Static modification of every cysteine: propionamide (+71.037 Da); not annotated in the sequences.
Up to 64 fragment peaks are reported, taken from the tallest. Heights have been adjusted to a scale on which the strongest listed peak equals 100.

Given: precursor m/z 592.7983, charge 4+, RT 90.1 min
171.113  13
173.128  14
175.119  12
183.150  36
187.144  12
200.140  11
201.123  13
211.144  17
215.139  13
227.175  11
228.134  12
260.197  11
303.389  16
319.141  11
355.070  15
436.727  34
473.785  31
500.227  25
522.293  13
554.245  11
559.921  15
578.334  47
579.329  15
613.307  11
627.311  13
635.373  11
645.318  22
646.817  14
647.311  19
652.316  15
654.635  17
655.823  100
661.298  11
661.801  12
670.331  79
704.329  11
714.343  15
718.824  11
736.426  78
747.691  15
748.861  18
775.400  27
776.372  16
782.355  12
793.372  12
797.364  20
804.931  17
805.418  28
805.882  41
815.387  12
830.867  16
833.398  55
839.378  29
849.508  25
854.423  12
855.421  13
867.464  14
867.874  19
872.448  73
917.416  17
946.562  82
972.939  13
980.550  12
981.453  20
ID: KVNESSLNWPQLENIGNFIK plus a calcium ion in place of two protons (+37.947 Da), site not determined - 0.40
Peaks accounted for:
260.20: y2
578.33: y5
655.82: y11 2+
748.86: y12 2+
805.88: y13 2+
645.32: b6
872.45: b8
436.73: b8 2+
782.36: b13 2+
839.38: b14 2+
981.45: b17 2+
646.82: y11-H2O 2+
647.31: y11-NH3 2+
797.36: y13-NH3 2+
211.14: b2-NH3
627.31: b6-H2O
854.42: b8-H2O
855.42: b8-NH3
830.87: b14-NH3 2+
972.94: b17-NH3 2+
319.14: internal GNF

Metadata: The material is from Homo sapiens. Experimental condition: material: anti-Flag immunoprecipitate from whole-cell lysate; extract: Flag affinity pull-down, SDS-PAGE gel bands. Cleaved with trypsin. The spectra come from Q Exactive HF, and fragmentation was by HCD.